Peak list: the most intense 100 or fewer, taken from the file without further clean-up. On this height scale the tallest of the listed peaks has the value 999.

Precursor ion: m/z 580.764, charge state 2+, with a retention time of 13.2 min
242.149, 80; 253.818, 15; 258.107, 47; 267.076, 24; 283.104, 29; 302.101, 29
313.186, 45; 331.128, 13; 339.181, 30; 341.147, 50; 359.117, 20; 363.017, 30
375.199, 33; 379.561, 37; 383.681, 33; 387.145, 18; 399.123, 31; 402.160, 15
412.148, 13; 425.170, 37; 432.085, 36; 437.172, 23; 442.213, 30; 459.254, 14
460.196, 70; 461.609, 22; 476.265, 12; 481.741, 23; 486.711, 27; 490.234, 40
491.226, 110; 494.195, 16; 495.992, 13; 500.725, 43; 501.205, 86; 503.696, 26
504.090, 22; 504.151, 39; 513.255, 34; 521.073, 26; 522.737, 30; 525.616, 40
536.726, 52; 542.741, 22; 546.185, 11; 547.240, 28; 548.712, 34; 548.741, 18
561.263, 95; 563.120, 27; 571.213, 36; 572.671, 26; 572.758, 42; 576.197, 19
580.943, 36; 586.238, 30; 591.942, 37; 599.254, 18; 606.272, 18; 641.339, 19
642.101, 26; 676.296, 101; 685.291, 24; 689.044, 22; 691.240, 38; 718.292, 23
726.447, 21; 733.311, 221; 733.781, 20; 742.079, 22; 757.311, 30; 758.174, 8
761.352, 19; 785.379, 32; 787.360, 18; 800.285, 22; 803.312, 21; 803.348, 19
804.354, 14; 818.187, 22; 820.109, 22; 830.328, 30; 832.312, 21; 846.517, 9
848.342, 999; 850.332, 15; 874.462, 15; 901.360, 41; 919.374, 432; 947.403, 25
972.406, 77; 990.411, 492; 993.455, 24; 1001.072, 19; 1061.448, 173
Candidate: VAAAN[Deamidated]GDADEAR
Estimated confidence: very high, 99%
Could also be: none in contention
Molecular formula: C45H73N15O21; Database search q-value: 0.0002; Protein's organism: Caulobacter vibrioides; Precursor neutral mass: 1159.513 Da; Residues the ladder does not order: A8-D9, E10-R12
What each peak is:
848.34 → y8
990.41 → y10
919.37 → y9
733.31 → y7
1061.45 → y11
676.30 → y6
561.26 → y5
242.15 → b3
972.41 → y10-H2O
460.20 → y9++
258.11 → internal-AAN[Deamidated]
313.19 → b4
901.36 → y9-H2O
375.20 → y3
830.33 → y8-H2O
302.10 → internal-DAD
486.71 → y10-H2O++
359.12 → internal-AN[Deamidated]GD

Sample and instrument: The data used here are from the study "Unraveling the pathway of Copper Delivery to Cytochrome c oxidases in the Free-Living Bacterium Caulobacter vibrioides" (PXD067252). This one is from Caulobacter vibrioides NA1000. Recorded for this sample: strain: NA1000; material: whole cells. Digestion protease: trypsin. Instrument for these spectra: timsTOF Pro.